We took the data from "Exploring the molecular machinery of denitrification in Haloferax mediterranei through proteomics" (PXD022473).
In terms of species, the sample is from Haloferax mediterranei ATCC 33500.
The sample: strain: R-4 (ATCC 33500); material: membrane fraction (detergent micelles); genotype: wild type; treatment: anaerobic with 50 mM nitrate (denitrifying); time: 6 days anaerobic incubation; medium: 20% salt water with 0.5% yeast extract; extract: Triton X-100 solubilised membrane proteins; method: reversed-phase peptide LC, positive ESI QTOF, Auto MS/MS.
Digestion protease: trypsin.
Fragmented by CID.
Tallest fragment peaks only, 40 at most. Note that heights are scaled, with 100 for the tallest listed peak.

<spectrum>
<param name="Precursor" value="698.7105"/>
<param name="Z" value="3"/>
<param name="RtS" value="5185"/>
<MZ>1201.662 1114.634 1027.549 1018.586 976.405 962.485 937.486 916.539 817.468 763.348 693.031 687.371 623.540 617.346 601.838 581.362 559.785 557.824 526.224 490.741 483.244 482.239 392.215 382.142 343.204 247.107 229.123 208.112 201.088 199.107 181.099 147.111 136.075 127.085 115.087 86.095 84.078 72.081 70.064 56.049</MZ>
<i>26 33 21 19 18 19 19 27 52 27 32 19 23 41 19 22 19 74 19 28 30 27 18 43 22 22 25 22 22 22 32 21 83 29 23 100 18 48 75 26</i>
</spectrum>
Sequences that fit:
1. YAM[Oxidation]VAGK[Carbamyl]LSPTVSIIDIEK [tentative]
Fragment ions:
  70.064 imm. P
  72.081 imm. V
  86.095 imm. L/I
  136.075 imm. Y
  147.111 y1
  199.107 int. PT
  382.142 b3
  482.239 b9-NH3++
  490.741 b9++
  557.824 y10++
  617.346 y5
  693.031 parent-NH3+++
  763.348 b7-NH3
  817.468 y7
  916.539 y8
  962.485 b9-H2O
  1114.634 y10
  1201.662 y11